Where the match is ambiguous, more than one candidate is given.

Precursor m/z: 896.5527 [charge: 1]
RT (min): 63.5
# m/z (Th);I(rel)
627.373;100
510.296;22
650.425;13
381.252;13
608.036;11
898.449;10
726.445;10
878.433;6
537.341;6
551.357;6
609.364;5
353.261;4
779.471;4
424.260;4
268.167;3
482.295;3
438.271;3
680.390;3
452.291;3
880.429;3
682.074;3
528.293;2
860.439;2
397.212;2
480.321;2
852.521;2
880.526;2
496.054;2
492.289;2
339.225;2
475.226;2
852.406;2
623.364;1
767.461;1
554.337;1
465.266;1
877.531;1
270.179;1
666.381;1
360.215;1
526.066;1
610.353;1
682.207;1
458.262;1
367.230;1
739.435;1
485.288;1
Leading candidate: AVVPGLLEV [very high]
Modifications: none; Molecular formula: C42H73N9O12; Calculated mass: 895.5379 Da; Error: +8.4 ppm; Bonds covered: 7 of 8; Source protein: Neurobeachin-like protein 2 (NBEAL2, Q6ZNJ1); Measured neutral mass: 895.545 Da; Order not fixed by the main ion series: A1-V2
Annotated peaks:
m/z 360.22: y3
m/z 627.37: y6
m/z 726.45: y7
m/z 270.18: b3
m/z 367.23: b4
m/z 424.26: b5
m/z 537.34: b6
m/z 650.43: b7
m/z 779.47: b8
m/z 609.36: y6-H2O
m/z 268.17: int. PGL
m/z 381.25: int. PGLL
m/z 510.30: int. PGLLE

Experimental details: This sample is of Homo sapiens origin. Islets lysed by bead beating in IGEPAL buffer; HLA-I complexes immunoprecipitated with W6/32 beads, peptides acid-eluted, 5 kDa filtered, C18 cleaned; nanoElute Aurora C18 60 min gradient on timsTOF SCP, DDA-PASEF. Sample conditions: material: pancreatic islets; clinical group: non-diabetic donor; treatment: none (untreated); extract: HLA class I-bound peptides (W6/32 immunoprecipitation). These are peptides measured without any protease digest. The instrument was timsTOF SCP.